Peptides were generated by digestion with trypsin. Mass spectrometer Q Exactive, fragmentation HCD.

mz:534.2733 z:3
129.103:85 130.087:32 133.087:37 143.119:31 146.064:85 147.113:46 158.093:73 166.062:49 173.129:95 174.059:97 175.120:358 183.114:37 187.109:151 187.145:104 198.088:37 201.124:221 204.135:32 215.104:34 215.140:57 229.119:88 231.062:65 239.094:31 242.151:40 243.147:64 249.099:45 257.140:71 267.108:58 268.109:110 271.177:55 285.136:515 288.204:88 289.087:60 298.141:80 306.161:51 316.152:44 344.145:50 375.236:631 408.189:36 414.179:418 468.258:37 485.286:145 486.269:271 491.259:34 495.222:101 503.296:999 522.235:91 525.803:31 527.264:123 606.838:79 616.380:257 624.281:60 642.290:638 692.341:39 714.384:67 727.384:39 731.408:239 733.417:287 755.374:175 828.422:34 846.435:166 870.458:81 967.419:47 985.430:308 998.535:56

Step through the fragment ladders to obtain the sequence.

Taking the precursor at m/z 534.2733 with its charge of 3+, we get a neutral mass of 1599.798 Da.

Start at 19.018 (water plus a proton) and follow the y series from the C-terminus:
y1 175.120: +156.102 = R
y2 288.204: +113.084 = L/I
y3 375.236: +87.032 = S
y4 503.296: +128.060 = Q
y5 616.380: +113.084 = L/I
y6 731.408: +115.028 = D
y7 846.435: +115.027 = D
From the final y ion to the whole peptide (MH+): 754.37 = residues left unassigned

b series, read from the N-terminus, beginning at a proton (1.007):
b2 285.136: +284.129 = a mass that would fit F + H
b3 414.179: +129.043 = possibly E
b4 527.264: +113.085 = L/I
b5 642.290: +115.026 = D
b6 755.374: +113.084 = L/I
b8 985.430: +230.056 = possibly D + D

Reading, N- to C-terminus: [gap 284.129][gap 129.043]LDLDDLQSLR (unresolved stretches are given as masses). Read L as L or I.

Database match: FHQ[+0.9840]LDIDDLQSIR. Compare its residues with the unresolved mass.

FH accounts for the 284.129 gap (calc. 284.127).
Q[+0.9840] accounts for the 129.043 gap (calc. 129.043).
Peptide mass: 1599.789 Da (calculated).

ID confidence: 99%
Labelled peaks:
- 158.093: y(1)-NH3
- 173.129: int(SI-CO)
- 175.120: y(1)
- 183.114: int(SI-H2O)
- 201.124: int(SI)
- 229.119: int(LD)
- 231.062: int(DD)
- 242.151: int(LQ)
- 243.147: y(4)-H2O^2
- 257.140: a(2)
- 267.108: int(HQ[+0.9840])
- 271.177: y(2)-NH3
- 285.136: b(2)
- 288.204: y(2)
- 344.145: int(DID)
- 375.236: y(3)
- 414.179: b(3)
- 485.286: y(4)-H2O
- 486.269: y(4)-NH3
- 495.222: int(HQ[+0.9840]LD)
- 503.296: y(4)
- 527.264: b(4)
- 616.380: y(5)
- 624.281: b(5)-H2O
- 642.290: b(5)
- 714.384: y(6)-NH3
- 727.384: a(6)
- 731.408: y(6)
- 755.374: b(6)
- 828.422: y(7)-H2O
- 846.435: y(7)
- 967.419: b(8)-H2O
- 985.430: b(8)